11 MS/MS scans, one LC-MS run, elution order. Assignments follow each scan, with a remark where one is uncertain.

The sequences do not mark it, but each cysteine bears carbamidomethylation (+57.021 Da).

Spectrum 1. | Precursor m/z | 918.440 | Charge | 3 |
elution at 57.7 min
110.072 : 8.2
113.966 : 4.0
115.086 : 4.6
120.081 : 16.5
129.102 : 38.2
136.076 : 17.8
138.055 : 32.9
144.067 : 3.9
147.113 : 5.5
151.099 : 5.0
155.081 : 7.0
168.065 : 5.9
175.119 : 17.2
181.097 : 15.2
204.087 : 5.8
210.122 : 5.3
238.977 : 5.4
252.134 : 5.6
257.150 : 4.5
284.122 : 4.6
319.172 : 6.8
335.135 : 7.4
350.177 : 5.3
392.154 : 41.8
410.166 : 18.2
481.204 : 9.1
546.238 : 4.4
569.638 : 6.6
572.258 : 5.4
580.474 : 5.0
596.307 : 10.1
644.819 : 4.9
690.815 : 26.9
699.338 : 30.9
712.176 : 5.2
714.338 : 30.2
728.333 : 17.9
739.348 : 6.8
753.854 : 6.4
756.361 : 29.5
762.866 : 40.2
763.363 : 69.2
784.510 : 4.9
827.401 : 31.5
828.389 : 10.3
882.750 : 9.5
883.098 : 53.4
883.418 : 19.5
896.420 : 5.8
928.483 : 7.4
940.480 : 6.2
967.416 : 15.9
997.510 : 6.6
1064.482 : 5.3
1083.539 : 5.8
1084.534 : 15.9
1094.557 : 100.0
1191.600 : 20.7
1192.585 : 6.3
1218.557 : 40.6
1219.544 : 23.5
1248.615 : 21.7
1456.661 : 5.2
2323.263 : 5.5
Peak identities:
175.12 y1
252.13 internal-GPP
284.12 internal-PGE
319.17 y3
350.18 y7^2
596.31 y13^2
699.34 y7
739.35 y8-NH3
756.36 y8
827.40 y9
940.48 y10
997.51 y11
1094.56 y12
1191.60 y13
1248.62 y14
Best match: (ac)-QGPSGASGERGPPGPMGPPGLAGPPGESGR
Reliability: fairly high, 90%
Close rivals: none
Formula: C115H181N37O40S | Theoretical neutral mass: 2752.2987 Da | Bond coverage: 10 of 29 | Protein's organism: Homo sapiens

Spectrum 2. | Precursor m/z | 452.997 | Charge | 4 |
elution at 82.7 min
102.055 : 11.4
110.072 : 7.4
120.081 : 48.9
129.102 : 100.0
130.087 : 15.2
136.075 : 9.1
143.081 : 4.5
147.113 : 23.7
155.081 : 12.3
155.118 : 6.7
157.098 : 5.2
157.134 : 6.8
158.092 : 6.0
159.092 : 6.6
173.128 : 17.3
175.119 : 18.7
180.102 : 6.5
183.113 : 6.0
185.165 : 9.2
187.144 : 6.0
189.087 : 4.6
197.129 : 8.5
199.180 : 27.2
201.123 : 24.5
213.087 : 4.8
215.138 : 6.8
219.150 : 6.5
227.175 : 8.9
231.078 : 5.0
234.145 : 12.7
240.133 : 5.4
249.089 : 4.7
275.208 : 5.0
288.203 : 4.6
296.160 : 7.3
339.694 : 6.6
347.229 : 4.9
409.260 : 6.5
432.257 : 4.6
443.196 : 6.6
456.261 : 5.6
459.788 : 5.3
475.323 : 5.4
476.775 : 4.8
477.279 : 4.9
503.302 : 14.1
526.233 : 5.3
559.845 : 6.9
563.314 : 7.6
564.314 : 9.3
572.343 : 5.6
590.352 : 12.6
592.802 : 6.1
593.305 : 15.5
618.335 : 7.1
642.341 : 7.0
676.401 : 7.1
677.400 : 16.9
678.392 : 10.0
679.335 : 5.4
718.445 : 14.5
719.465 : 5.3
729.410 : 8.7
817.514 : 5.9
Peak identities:
102.06 a1
129.10 y1-H2O
130.09 y1-NH3
147.11 y1
234.15 y2
296.16 b3-H2O
347.23 y3
409.26 y7^2
443.20 b4-H2O
459.79 y8^2
475.32 y4
503.30 y9^2
559.85 y10^2
572.34 y5-H2O
590.35 y5
718.45 y6
817.51 y7
Best match: EALM(ox)TELSTVKDKLSK
Reliability: high, 99%
Close rivals: none
Formula: C77H137N19O28S | Theoretical neutral mass: 1807.9601 Da | Bond coverage: 10 of 15 | Protein's organism: Homo sapiens

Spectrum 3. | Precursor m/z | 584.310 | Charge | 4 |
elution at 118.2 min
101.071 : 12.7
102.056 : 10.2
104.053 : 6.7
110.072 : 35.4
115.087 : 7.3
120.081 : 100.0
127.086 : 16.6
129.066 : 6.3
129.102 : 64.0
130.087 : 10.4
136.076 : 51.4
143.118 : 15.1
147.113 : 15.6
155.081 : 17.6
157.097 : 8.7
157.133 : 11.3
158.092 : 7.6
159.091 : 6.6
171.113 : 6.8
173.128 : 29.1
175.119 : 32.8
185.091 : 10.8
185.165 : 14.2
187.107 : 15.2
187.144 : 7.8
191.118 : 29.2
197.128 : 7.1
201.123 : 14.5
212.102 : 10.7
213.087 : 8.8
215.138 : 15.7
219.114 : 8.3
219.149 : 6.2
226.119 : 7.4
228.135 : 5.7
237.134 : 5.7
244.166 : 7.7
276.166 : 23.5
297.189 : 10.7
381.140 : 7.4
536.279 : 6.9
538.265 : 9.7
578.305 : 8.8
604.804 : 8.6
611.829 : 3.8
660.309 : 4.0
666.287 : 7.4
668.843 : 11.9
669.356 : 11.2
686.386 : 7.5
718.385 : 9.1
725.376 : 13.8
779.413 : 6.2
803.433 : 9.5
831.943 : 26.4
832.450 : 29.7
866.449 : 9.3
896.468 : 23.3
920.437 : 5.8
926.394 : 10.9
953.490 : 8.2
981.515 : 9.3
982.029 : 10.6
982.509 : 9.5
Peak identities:
102.06 imm(E)
120.08 imm(F)
158.09 y1-NH3
175.12 y1
191.12 a2
212.10 internal-GPG
219.11 b2
228.14 internal-GGL
276.17 y2
611.83 y10^2
668.84 y11^2
718.39 y12^2
803.43 y14^2
831.94 y15^2
832.45 y15^2+i
896.47 y16^2
981.52 y18^2
Best match: AFGPGLEGGLVNKAN(deam)RFTVETR
Reliability: medium, 65%
Close rivals: AFGPGLEGGLVN(deam)KANRFTVETR - very low, 25%
Protein's organism: Homo sapiens

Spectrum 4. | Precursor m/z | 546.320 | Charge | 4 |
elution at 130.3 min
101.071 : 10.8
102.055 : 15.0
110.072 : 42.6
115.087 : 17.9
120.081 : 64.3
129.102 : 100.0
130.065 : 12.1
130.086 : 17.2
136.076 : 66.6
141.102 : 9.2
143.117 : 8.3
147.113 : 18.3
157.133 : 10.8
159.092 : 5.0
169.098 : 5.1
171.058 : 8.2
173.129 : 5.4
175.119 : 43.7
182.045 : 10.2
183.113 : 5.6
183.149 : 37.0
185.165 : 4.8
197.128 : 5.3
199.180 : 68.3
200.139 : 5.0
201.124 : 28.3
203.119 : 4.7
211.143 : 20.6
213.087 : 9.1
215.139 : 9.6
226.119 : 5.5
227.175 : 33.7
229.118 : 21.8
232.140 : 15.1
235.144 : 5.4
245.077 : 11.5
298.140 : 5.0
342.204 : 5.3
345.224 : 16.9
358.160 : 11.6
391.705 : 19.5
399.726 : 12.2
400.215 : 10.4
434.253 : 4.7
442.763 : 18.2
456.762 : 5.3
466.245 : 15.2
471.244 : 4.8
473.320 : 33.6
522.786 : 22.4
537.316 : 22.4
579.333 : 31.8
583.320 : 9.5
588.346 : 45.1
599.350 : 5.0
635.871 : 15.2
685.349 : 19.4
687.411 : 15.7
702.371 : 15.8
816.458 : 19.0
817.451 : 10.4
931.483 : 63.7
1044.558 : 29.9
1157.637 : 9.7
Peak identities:
102.06 imm(E)
175.12 y1
232.14 y2
342.20 internal-LID
345.22 y3
358.16 internal-IDE
391.71 b7-NH3^2
399.73 y7-H2O^2
400.22 b7^2
456.76 b8^2
466.25 y8^2
471.24 internal-LIDE
473.32 y4
522.79 y9^2
579.33 y10^2
635.87 y11^2
685.35 b6-NH3
687.41 y6
702.37 b6
816.46 y7
931.48 y8
1044.56 y9
1157.64 y10
Best match: KTKTENPLILIDEVDKIGR
Reliability: fairly high, 90%
Close rivals: none
Formula: C96H168N26O31 | Theoretical neutral mass: 2181.2369 Da | Bond coverage: 12 of 18 | Protein's organism: Homo sapiens

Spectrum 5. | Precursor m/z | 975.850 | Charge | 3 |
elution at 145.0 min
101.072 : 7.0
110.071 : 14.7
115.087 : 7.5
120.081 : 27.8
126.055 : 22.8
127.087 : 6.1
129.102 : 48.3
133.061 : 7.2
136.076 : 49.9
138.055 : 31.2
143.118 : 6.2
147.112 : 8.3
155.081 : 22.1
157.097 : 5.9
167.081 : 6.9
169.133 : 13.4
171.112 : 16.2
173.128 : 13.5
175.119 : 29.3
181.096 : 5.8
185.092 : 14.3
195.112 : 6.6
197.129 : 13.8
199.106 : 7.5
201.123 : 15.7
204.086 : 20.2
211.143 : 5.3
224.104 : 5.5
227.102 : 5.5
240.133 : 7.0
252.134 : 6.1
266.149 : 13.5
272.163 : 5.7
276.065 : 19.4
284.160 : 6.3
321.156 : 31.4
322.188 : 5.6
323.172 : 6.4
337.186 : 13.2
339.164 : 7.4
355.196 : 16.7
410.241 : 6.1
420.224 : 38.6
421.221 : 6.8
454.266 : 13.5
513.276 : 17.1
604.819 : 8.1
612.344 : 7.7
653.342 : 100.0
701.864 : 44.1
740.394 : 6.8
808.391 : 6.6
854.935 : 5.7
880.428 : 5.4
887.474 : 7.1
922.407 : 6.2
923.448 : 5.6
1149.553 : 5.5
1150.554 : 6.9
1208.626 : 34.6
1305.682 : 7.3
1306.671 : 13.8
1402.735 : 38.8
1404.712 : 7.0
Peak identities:
101.07 imm(Q)
143.12 a2
171.11 b2
175.12 y1
252.13 internal-PGP
266.15 internal-PSV-H2O
272.16 b3
284.16 internal-PSV
339.16 internal-PGPS
355.20 b4-H2O
454.27 b5-H2O
513.28 y5
604.82 y11^2
612.34 y6
653.34 y12^2
701.86 y13^2
740.39 y7
1208.63 y11
1305.68 y12
1402.74 y13
Best match: AVTTVTQSTPVPGPSVPPPEELQVSPGPR picked at isotope +1
Reliability: fairly high, 85%
Close rivals: anything else - very low, 15%
Formula: C129H210N34O43 | Theoretical neutral mass: 2923.5291 Da | Bond coverage: 9 of 28 | Protein's organism: Homo sapiens

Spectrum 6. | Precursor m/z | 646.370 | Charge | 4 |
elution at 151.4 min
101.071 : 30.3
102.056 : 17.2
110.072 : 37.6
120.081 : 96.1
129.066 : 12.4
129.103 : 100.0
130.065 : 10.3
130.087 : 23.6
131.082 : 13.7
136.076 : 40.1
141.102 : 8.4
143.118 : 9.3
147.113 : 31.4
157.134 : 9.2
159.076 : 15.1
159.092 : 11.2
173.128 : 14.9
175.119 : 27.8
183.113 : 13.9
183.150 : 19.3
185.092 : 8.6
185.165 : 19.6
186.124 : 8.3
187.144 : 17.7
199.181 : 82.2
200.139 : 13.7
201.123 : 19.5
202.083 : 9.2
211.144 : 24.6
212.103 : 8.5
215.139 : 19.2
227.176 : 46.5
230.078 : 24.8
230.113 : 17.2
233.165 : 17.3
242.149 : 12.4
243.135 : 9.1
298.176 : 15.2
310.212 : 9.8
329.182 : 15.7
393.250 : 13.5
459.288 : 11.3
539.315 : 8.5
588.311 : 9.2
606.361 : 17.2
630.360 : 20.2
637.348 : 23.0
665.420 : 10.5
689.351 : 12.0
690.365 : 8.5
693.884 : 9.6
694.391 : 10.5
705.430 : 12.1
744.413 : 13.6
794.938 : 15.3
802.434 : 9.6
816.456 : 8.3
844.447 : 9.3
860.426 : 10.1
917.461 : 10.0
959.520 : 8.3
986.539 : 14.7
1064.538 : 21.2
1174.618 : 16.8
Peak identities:
101.07 imm(Q)
102.06 imm(E)
129.10 y1-H2O
130.09 y1-NH3
147.11 y1
199.18 a2
227.18 b2
310.21 internal-PLV
329.18 internal-VTQ
539.32 internal-PLVTQ
630.36 y6
637.35 y12^2
665.42 b6
693.88 y13^2
694.39 y13^2+i
744.41 y14^2
794.94 y15^2
959.52 y9
1174.62 y11
Best match: LLEPLVTQVTTLVNTNSKGPSNKK picked at isotope +1
Reliability: fairly high, 90%
Close rivals: none
Formula: C113H197N31O37 | Theoretical neutral mass: 2580.4487 Da | Bond coverage: 10 of 23 | Protein's organism: Homo sapiens

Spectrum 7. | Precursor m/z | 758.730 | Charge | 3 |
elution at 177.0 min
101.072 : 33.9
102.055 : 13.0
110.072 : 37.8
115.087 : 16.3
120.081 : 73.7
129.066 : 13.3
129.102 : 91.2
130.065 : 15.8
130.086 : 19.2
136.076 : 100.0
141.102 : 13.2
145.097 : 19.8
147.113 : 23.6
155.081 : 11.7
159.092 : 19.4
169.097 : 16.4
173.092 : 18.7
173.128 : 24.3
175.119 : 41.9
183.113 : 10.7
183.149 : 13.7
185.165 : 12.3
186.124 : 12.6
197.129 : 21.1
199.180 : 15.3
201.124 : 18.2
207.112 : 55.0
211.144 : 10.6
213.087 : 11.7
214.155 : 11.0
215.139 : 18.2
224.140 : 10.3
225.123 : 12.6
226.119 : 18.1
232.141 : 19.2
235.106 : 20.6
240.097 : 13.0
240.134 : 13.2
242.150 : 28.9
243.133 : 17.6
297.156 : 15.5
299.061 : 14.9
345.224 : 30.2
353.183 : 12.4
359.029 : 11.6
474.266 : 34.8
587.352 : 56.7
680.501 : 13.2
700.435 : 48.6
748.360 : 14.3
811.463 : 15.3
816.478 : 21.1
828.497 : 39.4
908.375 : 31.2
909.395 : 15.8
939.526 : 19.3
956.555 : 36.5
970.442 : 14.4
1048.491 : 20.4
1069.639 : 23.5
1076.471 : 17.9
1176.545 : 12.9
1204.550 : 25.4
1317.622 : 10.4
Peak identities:
101.07 imm(Q)
102.06 imm(E)
136.08 imm(Y)
175.12 y1
207.11 a2
232.14 y2
235.11 b2
297.16 internal-PAQ
345.22 y3
474.27 y4
587.35 y5
700.44 y6
748.36 b6
811.46 y7-NH3
828.50 y7
939.53 y8-NH3
956.56 y8
1048.49 a9
1069.64 y9
1076.47 b9
1176.55 a10
1204.55 b10
1317.62 b11
Best match: AYLERDCPAQLQQLLELGR picked at isotope +1
Reliability: fairly high, 90%
Close rivals: none
Formula: C98H161N29O31S | Theoretical neutral mass: 2272.1634 Da | Bond coverage: 12 of 18 | Protein's organism: Homo sapiens

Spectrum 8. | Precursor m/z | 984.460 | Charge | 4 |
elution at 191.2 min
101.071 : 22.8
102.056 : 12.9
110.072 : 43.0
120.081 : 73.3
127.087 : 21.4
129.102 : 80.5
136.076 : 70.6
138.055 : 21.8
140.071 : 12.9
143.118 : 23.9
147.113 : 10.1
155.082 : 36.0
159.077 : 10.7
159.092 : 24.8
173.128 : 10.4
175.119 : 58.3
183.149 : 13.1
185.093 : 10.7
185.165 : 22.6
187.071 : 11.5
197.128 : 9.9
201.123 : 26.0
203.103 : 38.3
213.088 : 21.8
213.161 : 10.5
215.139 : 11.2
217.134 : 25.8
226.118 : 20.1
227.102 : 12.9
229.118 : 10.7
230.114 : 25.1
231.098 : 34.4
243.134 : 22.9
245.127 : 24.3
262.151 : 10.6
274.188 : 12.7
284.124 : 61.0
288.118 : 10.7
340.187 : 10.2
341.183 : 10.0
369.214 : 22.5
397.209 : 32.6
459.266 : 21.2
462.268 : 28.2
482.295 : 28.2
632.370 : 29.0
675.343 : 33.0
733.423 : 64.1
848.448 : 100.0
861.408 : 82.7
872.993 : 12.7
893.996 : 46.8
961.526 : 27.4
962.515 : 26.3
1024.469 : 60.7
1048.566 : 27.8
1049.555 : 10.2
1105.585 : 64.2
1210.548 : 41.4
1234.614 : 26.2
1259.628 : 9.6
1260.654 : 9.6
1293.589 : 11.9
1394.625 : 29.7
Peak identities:
101.07 imm(Q)
102.06 imm(E)
120.08 imm(F)
136.08 imm(Y)
175.12 y1
203.10 a2
213.09 b2-H2O
231.10 b2
245.13 y2-NH3
262.15 y2
288.12 b3
462.27 y4
632.37 y6
733.42 y7
848.45 y8
961.53 y9
1048.57 y10
1105.59 y11
1234.61 y12
Best match: TEGTQEADQ(deam)YADEKTKDVPFFEGLEGSIDTGITVSR
Reliability: very low, 30%
Close rivals: TEGTQ(deam)EADQYADEKTKDVPFFEGLEGSIDTGITVSR - very low, 30%; TEGTQEADQYADEKTKDVPFFEGLEGSIDTGITVSR picked at isotope +1 - very low, 25%
Protein's organism: Homo sapiens

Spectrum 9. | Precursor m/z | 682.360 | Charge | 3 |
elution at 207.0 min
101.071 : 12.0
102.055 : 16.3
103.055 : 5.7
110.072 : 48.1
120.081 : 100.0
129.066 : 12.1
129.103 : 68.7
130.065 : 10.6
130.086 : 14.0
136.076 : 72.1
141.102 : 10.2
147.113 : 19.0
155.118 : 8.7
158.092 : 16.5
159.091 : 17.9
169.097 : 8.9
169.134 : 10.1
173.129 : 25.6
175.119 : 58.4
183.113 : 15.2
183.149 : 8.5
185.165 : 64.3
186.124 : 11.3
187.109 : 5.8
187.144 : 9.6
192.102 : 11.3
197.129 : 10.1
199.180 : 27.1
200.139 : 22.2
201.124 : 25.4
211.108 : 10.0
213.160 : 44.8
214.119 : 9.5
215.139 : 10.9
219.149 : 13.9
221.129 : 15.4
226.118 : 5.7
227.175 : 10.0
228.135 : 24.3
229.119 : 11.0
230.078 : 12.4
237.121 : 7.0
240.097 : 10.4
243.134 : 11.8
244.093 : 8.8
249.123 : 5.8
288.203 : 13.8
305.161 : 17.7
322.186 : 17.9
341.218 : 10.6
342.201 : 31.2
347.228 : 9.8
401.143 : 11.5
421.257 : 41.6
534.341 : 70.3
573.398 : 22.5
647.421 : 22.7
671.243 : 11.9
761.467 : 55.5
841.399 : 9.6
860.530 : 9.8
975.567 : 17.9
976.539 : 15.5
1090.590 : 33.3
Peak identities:
102.06 imm(E)
120.08 imm(F)
158.09 y1-NH3
175.12 y1
185.17 a2
186.12 internal-VN-CO
199.18 internal-II-CO
200.14 internal-NI-CO
201.12 internal-EV-CO
211.11 internal-EV-H2O
213.16 b2
214.12 internal-VN
215.14 internal-IE-CO
227.18 internal-II
228.14 internal-NI
229.12 internal-EV
230.08 internal-ND
243.13 internal-IE
305.16 y2-NH3
322.19 y2
341.22 internal-NII
342.20 b3
401.14 internal-GNND
421.26 y3
534.34 y4
647.42 y5
761.47 y6
841.40 b8
860.53 y7
975.57 y8
1090.59 y9
Best match: VIEVGNNDIDDVNIIVFR picked at isotope +1
Reliability: medium, 70%
Close rivals: VIEVGNN(deam)DIDDVNIIVFR - very low, 10%; VIEVGN(deam)NDIDDVNIIVFR - very low, 10%

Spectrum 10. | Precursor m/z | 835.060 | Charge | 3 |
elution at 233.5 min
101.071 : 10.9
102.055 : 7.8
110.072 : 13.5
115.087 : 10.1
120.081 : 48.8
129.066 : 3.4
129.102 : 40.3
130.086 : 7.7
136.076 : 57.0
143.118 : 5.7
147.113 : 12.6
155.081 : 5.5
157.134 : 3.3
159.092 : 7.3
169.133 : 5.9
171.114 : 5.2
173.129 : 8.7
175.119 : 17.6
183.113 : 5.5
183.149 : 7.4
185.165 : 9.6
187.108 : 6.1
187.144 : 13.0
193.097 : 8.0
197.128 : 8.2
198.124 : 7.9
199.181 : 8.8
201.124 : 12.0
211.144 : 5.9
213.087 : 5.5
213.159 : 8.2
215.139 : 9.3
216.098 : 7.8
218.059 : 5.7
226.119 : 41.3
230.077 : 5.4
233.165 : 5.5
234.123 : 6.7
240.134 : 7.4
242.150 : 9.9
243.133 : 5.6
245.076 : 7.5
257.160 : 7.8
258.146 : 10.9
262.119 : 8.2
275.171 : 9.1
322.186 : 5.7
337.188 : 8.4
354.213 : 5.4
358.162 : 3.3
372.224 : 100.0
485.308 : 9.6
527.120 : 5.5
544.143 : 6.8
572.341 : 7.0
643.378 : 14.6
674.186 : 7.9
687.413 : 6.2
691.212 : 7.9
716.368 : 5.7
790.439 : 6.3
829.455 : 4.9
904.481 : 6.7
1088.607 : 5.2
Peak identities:
101.07 imm(Q)
102.06 imm(E)
120.08 imm(F)
129.10 y1-H2O
130.09 y1-NH3
136.08 imm(Y)
143.12 internal-LG-CO
147.11 y1
171.11 internal-LG
173.13 internal-SI-CO
183.11 internal-SI-H2O
183.15 internal-IP-CO
185.17 internal-VL-CO
198.12 internal-PQ-CO
201.12 internal-SI
211.14 internal-IP
213.16 internal-VL
215.14 internal-IE-CO
216.10 internal-TN
218.06 b2
226.12 internal-PQ
230.08 internal-DN
234.12 internal-NF-CO
243.13 internal-IE
245.08 internal-ED
257.16 y2-H2O
258.15 y2-NH3
262.12 internal-NF
275.17 y2
322.19 y6^2
354.21 y3-H2O
358.16 internal-IED
372.22 y3
485.31 y4
544.14 b5-NH3
572.34 y5
643.38 y6
691.21 b6-NH3
790.44 y7
904.48 y8
Best match: GCDNNFIEDVLGYTNFASIPQK picked at isotope +1
Reliability: fairly high, 90%
Close rivals: none
Formula: C110H164N28O37S | Theoretical neutral mass: 2501.1533 Da | Bond coverage: 9 of 21 | Protein's organism: Homo sapiens

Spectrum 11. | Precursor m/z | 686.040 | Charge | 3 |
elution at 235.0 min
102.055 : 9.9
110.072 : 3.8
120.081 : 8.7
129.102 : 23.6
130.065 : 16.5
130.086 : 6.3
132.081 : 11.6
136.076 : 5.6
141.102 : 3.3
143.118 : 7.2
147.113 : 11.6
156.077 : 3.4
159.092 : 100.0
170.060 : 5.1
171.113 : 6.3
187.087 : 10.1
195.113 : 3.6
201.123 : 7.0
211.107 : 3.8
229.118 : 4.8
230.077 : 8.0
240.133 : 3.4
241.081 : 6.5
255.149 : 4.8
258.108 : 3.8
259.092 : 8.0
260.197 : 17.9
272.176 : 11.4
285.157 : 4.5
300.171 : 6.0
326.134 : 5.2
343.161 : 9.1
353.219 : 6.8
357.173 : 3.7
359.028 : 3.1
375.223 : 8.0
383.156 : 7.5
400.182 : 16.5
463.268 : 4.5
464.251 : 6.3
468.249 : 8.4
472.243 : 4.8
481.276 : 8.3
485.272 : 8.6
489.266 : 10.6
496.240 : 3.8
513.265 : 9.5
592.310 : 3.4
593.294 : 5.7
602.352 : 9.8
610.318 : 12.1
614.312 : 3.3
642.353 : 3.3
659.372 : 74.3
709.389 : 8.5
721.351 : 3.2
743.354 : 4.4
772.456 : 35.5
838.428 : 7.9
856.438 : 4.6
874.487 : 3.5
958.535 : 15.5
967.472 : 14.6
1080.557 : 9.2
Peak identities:
102.06 a1
129.10 y1-H2O
130.09 y1-NH3
143.12 internal-IG-CO
147.11 y1
159.09 imm(W)
171.11 internal-IG
201.12 internal-EV-CO
211.11 internal-EV-H2O
229.12 internal-EV
230.08 internal-ND
241.08 internal-EE-H2O
258.11 internal-QE
259.09 internal-EE
260.20 y2
272.18 internal-LW-CO
285.16 internal-GLN
300.17 internal-LW
343.16 internal-LND
353.22 b3-H2O
375.22 y3
400.18 internal-GLND
472.24 y4-NH3
481.28 b4-H2O
485.27 internal-KQEV
489.27 y4
602.35 y5
610.32 b5-H2O
659.37 y6
709.39 b6-H2O
772.46 y7
838.43 b7-H2O
856.44 b7
958.54 y8
967.47 b8-H2O
1080.56 b9-H2O
Best match: Q(deam)IKQEVEELWIGLNDLK
Reliability: fairly high, 95%
Close rivals: none
Formula: C93H150N22O30 | Theoretical neutral mass: 2055.0888 Da | Bond coverage: 9 of 16 | Protein's organism: Homo sapiens

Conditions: The sample was prepared from Homo sapiens. The sample: material: primary fibroblasts; treatment: untreated control; extract: cytoplasmic fraction; method: LC-MS/MS data-dependent, Q Exactive, label-free. Digestion enzyme: trypsin. Fragment ions were generated by HCD.